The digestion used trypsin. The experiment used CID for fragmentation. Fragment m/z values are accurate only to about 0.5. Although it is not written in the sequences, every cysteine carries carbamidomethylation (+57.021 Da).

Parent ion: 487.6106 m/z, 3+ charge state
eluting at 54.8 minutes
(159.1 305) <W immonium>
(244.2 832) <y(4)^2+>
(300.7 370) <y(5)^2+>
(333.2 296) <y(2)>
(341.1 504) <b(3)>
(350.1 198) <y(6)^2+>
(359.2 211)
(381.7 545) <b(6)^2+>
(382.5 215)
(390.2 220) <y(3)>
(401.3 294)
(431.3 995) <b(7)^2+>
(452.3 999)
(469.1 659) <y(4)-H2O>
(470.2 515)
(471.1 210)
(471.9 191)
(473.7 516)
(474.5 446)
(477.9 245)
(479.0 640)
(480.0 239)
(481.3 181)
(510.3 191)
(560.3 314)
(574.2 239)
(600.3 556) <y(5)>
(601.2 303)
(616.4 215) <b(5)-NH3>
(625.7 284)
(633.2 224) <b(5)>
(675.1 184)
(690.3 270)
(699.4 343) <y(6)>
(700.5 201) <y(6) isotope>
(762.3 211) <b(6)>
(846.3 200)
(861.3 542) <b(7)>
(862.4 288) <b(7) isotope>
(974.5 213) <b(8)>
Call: LKVEYEVLPGWK
Confidence: 95%
Formula: C71H109N15O18
Monoisotopic mass: 1459.8075 Da
Precursor error: +1.7 ppm
Backbone bonds with an ion: 7 of 11
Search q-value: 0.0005
Precursor neutral mass: 1459.810 Da
Stretches of unproven order: L1-V3, E4-Y5, W11-K12